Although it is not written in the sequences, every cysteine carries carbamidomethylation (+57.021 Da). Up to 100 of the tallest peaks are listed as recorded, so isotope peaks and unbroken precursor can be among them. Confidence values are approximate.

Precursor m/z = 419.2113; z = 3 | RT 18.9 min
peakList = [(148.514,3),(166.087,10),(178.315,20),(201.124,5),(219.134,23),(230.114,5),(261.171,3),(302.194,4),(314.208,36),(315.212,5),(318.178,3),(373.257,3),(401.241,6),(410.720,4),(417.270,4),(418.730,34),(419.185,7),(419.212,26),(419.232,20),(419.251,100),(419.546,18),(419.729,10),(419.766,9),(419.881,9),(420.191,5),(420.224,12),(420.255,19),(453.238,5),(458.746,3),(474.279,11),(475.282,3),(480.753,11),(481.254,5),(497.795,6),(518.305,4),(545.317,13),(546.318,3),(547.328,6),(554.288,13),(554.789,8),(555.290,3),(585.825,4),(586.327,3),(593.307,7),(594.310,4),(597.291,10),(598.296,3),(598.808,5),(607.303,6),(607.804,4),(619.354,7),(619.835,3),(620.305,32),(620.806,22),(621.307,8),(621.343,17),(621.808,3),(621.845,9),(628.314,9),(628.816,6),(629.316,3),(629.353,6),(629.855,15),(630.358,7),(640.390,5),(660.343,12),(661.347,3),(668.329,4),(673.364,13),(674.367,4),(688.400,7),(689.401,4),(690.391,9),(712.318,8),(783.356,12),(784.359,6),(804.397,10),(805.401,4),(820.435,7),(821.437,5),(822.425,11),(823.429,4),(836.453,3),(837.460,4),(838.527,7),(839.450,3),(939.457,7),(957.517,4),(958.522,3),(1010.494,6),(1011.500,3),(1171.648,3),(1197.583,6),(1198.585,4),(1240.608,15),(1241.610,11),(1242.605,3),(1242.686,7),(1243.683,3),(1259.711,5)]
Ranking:
#1 TQARADSGRFF (confident)
PTMs: none | Molecular formula: C54H82N18O17 | Monoisotopic mass: 1254.6105 Da | Precursor mass error: +1.2 ppm | Bond coverage: 8 of 10 | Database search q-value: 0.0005 | Protein's organism: Homo sapiens | Order not shown by the fragments: T1-Q2, S7-G8
Peak identities: 419.212 precursor^3 | 419.546 precursor^3 M+1 | 545.317 c5 | 554.288 c10^2 | 783.356 z7 | 660.343 c6 | 474.279 c4 | 480.753 c9^2 | 804.397 c8 | 597.291 z5 | 166.087 y1 | 419.881 precursor^3 M+2 | 628.314 precursor^2 | 712.318 z6 | 554.789 c10^2 M+1 | 939.457 z8 | 628.816 precursor^2 M+1 | 1010.494 z9 | 784.359 z7+1 | 230.114 b2 | 481.254 c9^2 M+1 | 453.238 z3 | 805.401 c8 M+1 | 629.316 precursor^2 M+2 | 475.282 c4 M+1 | 661.347 c6 M+1 | 598.296 z5+1 | 1011.500 z9+1 | 546.318 c5 M+1 | 555.290 c10^2 M+2 | 318.178 c3

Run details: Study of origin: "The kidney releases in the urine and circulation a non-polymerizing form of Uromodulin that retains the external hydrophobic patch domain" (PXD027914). Species sampled: Homo sapiens. Sample details: method: Orbitrap Fusion Lumos, chymotrypsin digest, EThcD. Digestion protease: chymotrypsin. The fragmentation method was EThcD.